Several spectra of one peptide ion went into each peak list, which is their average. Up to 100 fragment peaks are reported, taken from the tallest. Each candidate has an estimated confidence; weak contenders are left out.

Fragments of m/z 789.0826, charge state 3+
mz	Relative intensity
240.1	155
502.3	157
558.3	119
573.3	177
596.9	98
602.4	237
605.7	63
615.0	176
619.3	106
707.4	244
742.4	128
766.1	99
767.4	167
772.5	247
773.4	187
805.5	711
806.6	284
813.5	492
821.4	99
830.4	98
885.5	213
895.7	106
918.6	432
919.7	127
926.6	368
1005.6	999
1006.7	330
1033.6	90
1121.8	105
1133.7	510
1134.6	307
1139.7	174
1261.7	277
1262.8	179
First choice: QKQYAPMSVAQQSLVLFAAER
Estimated probability: 90%
Next best: none
Mods: none
Calculated mass: 2364.2260 Da
Share of listed intensity explained: 63%
Bonds covered: 7 of 20
Protein: ATP synthase subunit alpha (atpA, P0ABB0)
Taxon: Escherichia coli
Peak identities: b2-NH3 (240.1), b5-NH3 (602.4), b5 (619.3), y13-H2O++ (707.4), y7 (805.5), y7 isotope (806.6), b15-H2O++ (821.4), b7-NH3 or b15++ (830.4), y8 (918.6), y8 isotope (919.7), y9 (1005.6), y9 isotope (1006.7), b9 (1033.6), y10 (1133.7), y10 isotope (1134.6), y11 (1261.7), y11 isotope (1262.8)

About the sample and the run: Source species: Escherichia coli. The peptide ions were fragmented by HCD. MS2 resolution: low (0.5 m/z tolerance).